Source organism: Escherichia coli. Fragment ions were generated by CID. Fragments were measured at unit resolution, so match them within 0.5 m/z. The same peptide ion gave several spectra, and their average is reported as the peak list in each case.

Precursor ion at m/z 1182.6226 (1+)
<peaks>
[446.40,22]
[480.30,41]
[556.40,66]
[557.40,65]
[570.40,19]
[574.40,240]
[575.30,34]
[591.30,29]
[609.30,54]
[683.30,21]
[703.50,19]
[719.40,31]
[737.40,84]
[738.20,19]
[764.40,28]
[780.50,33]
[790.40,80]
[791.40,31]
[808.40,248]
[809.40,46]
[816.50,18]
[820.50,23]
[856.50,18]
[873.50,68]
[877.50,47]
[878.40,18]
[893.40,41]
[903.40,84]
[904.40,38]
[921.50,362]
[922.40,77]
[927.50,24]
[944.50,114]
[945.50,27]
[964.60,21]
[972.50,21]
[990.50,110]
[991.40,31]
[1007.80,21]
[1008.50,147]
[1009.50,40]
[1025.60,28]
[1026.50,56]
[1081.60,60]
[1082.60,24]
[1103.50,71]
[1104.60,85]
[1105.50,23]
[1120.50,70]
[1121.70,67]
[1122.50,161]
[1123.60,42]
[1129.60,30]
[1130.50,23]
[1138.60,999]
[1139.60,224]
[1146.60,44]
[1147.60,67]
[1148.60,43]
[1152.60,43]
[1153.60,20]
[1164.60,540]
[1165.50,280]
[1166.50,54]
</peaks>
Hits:
#1 THAGIEQAISR	confident, 99%
Share of listed intensity explained: 42%
Cleavages seen: 6 of 10
Taxon: Escherichia coli
Peaks accounted for:
574.40: y5
575.30: y5 isotope
719.40: b7-H2O
737.40: b7
790.40: b8-H2O
791.40: b8-H2O isotope
808.40: b8
809.40: b8 isotope
903.40: b9-H2O
904.40: b9-H2O isotope
921.50: b9
922.40: b9 isotope
944.50: y9
945.50: y9 isotope
990.50: b10-H2O
991.40: b10-H2O isotope
1008.50: b10
1009.50: b10 isotope
1164.60: p-H2O